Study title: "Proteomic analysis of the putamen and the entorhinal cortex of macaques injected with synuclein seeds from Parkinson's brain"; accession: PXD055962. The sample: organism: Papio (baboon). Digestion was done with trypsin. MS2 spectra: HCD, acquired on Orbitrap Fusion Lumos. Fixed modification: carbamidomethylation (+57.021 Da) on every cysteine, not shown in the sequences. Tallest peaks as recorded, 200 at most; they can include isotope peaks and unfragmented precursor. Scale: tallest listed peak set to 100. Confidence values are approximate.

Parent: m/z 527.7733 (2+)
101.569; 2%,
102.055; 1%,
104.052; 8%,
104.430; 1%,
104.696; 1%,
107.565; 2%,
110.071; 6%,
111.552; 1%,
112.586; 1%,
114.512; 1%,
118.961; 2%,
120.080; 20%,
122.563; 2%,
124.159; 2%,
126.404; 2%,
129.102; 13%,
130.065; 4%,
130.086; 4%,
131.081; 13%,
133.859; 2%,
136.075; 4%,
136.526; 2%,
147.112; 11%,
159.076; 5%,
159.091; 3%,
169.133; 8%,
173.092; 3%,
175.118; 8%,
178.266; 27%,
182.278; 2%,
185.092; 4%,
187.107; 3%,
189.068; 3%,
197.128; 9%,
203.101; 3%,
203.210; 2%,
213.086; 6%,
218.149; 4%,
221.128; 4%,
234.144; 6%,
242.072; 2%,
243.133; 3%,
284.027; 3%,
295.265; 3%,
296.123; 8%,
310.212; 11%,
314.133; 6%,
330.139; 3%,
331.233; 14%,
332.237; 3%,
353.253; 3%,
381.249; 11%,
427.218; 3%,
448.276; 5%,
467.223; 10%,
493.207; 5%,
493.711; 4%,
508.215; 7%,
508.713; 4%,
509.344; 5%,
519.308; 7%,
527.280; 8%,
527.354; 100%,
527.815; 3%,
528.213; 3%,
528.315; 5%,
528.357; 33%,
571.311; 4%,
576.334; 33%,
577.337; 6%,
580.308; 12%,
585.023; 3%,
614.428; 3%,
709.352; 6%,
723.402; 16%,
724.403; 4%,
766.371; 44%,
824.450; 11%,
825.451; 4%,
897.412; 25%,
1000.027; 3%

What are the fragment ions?
147.112 y1, 234.144 y2, 448.276 y4, 519.308 y5, 576.334 y6, 723.402 y7, 824.450 y8, 129.102 y1-H2O, 130.086 y1-NH3, 213.086 b2-H2O, 314.133 b3-H2O, 102.055 a1, 203.101 a2, 120.080 immonium F, 577.337 y6+i, 724.403 y7+i, 825.451 y8+i

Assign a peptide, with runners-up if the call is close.
1. ETTFGATLSK | secure

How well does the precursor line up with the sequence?
The error is -2.1 ppm relative to the theoretical m/z of 527.7744.